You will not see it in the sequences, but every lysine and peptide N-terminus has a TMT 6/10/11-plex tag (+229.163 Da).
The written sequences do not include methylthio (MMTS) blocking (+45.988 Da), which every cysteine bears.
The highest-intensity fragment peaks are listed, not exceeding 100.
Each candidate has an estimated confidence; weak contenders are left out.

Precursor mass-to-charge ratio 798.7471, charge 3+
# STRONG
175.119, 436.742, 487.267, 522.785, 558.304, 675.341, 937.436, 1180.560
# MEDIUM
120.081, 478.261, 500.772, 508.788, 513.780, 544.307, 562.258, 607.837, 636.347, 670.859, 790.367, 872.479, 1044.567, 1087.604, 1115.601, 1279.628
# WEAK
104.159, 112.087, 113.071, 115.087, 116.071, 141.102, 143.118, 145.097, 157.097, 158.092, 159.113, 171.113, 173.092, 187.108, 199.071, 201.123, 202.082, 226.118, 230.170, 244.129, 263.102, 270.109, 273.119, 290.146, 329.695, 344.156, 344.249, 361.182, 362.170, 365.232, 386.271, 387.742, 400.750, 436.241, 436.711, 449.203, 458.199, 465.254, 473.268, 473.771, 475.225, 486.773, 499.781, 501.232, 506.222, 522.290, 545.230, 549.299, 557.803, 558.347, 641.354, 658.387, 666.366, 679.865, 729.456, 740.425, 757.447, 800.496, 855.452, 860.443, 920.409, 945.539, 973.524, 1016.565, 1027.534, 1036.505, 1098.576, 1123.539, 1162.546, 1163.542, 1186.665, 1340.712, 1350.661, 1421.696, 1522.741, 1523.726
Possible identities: {"RGTGGVDTAAVGSVFDISNADR": "99%"}
Calculated mass: 2393.2138 Da; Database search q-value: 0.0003; Stretches of unproven order: G2-G5
Fragment ions:
112.087 imm(R-NH3)
120.081 imm(F)
143.118 AV-CO internal
145.097 TA-CO internal
157.097 GV internal
158.092 y1-NH3
159.113 SV-CO internal
171.113 AV internal
173.092 TA internal
175.119 y1
187.108 SV internal
201.123 IS internal
202.082 SN internal
226.118 TAA-H2O internal
230.170 tag ion
244.129 TAA internal
263.102 FD internal
273.119 y2-NH3
290.146 y2
329.695 b5++
344.156 y3-NH3
361.182 y3
362.170 VFD internal
386.271 b1
436.742 b7++
449.203 SVFD internal
458.199 y4-NH3
475.225 y4
478.261 b8-H2O++
487.267 b8++
513.780 b9-H2O++
522.785 b9++
545.230 y5-NH3
549.299 b10-H2O++
558.304 b10++
562.258 y5
607.837 b11++
636.347 b12++
641.354 b5-NH3
658.387 b5
670.859 b13-H2O++
675.341 y6
679.865 b13++
729.456 a6
740.425 b6-NH3
757.447 b6
790.367 y7
855.452 b7-NH3
860.443 b16++
872.479 b7
920.409 y8-NH3
937.436 y8
973.524 b8
1016.565 a9
1027.534 b9-NH3
1036.505 y9
1044.567 b9
1087.604 a10
1098.576 b10-NH3
1115.601 b10
1123.539 y10
1162.546 y11-H2O
1163.542 y11-NH3
1180.560 y11
1279.628 y12
1340.712 b13-H2O
1350.661 y13
1421.696 y14
1522.741 y15

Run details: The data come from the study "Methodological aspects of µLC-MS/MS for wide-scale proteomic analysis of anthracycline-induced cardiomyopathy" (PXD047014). The biological material was derived from Oryctolagus cuniculus. The sample: strain: New Zealand White; material: left ventricular myocardium; tmt channels: daunorubicin-treated and saline control, 3 animals each. Digestion protease: trypsin. Spectra were recorded on Q Exactive using HCD fragmentation.